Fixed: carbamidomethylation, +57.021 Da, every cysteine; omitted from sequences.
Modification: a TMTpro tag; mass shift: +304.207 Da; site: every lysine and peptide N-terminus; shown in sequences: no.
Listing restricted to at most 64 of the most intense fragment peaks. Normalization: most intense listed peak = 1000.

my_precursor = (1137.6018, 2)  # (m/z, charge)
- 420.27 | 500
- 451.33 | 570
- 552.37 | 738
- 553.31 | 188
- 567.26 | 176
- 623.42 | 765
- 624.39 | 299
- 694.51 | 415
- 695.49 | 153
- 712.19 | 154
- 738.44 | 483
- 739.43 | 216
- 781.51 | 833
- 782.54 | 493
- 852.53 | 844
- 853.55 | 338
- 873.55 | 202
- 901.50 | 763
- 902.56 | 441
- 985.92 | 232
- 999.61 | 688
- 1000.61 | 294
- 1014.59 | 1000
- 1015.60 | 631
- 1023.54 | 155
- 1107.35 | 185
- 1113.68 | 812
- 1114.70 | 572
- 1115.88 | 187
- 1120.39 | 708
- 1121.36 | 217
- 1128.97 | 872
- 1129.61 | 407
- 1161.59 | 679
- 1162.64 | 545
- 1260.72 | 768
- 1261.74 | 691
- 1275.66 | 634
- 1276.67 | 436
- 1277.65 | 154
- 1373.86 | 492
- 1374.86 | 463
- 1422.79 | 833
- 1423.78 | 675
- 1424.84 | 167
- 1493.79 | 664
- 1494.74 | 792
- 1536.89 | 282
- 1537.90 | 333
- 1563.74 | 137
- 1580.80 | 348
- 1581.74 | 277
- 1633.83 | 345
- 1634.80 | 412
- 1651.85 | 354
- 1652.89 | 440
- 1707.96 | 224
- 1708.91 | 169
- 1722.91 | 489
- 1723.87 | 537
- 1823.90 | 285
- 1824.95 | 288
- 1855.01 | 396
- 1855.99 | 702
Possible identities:
* DFGNYLFNFASAATK - 99%
Mods: only the fixed ones | Monoisotopic mass: 2273.1978 Da | Precursor mass error: -3.8 ppm | Explained intensity: 85% | Backbone bonds with an ion: 14 of 14 | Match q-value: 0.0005 | Organism: Homo sapiens | Neutral mass: 2273.189 Da | Residues the ladder does not order: none
Ion assignments: b6 = 1014.59, p-H2O^2 = 1128.97, y6 = 852.53, y5 = 781.51, b9 = 1422.79, y8 = 1113.68, y9 = 1260.72, y3 = 623.42, b5 = 901.50, y2 = 552.37, y9+i = 1261.74, y7 = 999.61, b7 = 1161.59, b9+i = 1423.78, b10 = 1493.79, b8 = 1275.66, b6+i = 1015.60, y8+i = 1114.70, y1 = 451.33, b7+i = 1162.64, b13+i = 1723.87, b1 = 420.27, y5+i = 782.54, y10 = 1373.86, b13 = 1722.91, b4 = 738.44, y10+i = 1374.86, b5+i = 902.56, b12+i = 1652.89, b8+i = 1276.67, y4 = 694.51, y14 = 1855.01, b12 = 1651.85, b11 = 1580.80, b12-H2O = 1633.83, y6+i = 853.55, y11+i = 1537.90, b3 = 624.39, y7+i = 1000.61, b14+i = 1824.95, b14 = 1823.90, y11 = 1536.89, b11+i = 1581.74, y13 = 1707.96, b4+i = 739.43, a5 = 873.55, y2+i = 553.31, b2 = 567.26, y13+i = 1708.91, y4+i = 695.49, b11-NH3 = 1563.74

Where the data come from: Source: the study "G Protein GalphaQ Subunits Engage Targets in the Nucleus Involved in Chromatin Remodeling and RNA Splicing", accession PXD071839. Sampled organism(s): Homo sapiens. Conditions of this sample: strain: HEK293A; material: cells; extract: streptavidin pulldown of biotinylated proteins; multiplexed conditions: Galphaq(Q209L)-TurboID, Galphaq(wild type)-TurboID, TurboID-CaaX control. Digest: trypsin. The instrument was Orbitrap Fusion, and the fragmentation method was CID. Fragments were measured at unit resolution, so match them within 0.5 m/z.